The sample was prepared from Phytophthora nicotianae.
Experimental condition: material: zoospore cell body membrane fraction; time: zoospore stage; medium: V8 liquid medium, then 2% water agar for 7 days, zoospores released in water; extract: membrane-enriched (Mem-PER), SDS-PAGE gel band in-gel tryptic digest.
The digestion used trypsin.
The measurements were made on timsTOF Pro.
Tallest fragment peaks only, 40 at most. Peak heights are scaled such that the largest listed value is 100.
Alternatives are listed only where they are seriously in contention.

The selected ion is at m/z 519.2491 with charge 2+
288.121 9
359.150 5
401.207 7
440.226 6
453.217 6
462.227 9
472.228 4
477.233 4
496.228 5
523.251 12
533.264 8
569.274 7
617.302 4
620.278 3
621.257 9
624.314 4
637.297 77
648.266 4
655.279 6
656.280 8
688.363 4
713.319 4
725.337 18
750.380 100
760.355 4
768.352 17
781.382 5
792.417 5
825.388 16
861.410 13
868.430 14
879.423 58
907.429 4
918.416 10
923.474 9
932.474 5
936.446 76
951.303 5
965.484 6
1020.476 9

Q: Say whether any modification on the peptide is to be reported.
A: No modification to report.

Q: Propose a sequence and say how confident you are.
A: TGELNFNDK
ID confidence: 0.99

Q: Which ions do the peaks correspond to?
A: 288.121 b(3), 401.207 b(4), 523.251 y(4), 637.297 y(5), 750.380 y(6), 861.410 y(7)-H2O, 879.423 y(7), 936.446 y(8)

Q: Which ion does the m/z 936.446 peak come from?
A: For m/z 936.446, the assignment is y(8): the last 8 residues (GELNFNDK), charge 1+.